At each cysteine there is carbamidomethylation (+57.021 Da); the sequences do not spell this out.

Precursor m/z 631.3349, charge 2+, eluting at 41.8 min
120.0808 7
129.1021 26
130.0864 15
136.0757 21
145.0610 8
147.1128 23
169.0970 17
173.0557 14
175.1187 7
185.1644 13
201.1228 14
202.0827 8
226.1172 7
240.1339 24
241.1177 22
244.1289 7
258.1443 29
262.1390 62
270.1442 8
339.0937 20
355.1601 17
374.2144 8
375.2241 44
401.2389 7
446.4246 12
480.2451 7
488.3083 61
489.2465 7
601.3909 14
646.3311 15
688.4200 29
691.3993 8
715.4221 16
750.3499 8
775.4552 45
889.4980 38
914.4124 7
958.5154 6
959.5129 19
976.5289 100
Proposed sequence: N(+0.98)GLSNSSILLDK
Confidence in the match: firm, 99%
Also possible: none
PTMs: deamidation on N1
Elemental formula: C53H92N14O21
Calculated mass: 1260.6561 Da
Explained intensity: 69%
Peak labels:
147.1128 y1 +K
262.1390 y2 +D
375.2241 y3 +L
488.3083 y4 +L
601.3909 y5 +I
688.4200 y6 +S
775.4552 y7 +S
889.4980 y8 +N
976.5289 y9 +S
173.0557 b2 +N(+0.98)G
129.1021 y1-H2O
130.0864 y1-NH3
244.1289 y2-H2O
958.5154 y9-H2O
355.1601 b4-H2O
145.0610 a2
258.1443 a3
201.1228 int LS
202.0827 int SN
401.2389 int SSIL

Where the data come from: This sample is of Homo sapiens origin. For digestion, trypsin was used. The technique used to fragment the peptides was HCD.